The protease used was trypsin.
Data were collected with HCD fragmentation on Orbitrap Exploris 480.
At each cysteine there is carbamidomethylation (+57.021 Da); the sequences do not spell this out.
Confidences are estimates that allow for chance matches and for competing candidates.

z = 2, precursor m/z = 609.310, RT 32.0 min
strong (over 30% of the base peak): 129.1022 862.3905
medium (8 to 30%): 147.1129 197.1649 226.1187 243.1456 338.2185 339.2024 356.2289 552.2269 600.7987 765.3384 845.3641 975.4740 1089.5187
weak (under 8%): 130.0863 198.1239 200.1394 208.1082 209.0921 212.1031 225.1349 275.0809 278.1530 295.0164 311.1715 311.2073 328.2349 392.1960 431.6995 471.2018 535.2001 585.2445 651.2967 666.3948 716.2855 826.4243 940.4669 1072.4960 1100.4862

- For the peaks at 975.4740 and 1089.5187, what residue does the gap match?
  For a gap of 114.0447, the match is asparagine (N), with residue mass 114.0429.

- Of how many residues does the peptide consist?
  Residues: 10.

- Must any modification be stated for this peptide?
  No reportable modification.

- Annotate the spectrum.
  129.1022: y1-H2O
130.0863: y1-NH3
147.1129: y1
212.1031: internal PN
225.1349: b2-H2O
226.1187: b2-NH3
243.1456: b2
275.0809: internal CN
278.1530: y2
311.1715: internal PNV
328.2349: a3
338.2185: b3-H2O
339.2024: b3-NH3
356.2289: b3
392.1960: y3
431.6995: y7^2
471.2018: internal PNVC
535.2001: y4-NH3
552.2269: y4
585.2445: internal PNVCN
600.7987: prec-NH3^2
651.2967: y5
666.3948: b6
716.2855: internal PNVCNM
765.3384: y6
826.4243: b7
845.3641: y7-NH3
862.3905: y7
940.4669: b8
975.4740: y8
1072.4960: y9-NH3
1089.5187: y9

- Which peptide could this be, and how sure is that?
  KNLPNVCNMK
Posterior probability: 99%

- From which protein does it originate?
  Napin-1A (P24565, Brassica napus), residues 87 to 96 (not unique: other genes encoding it, 3).

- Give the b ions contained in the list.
  b2, b3, b6, b7 and b8.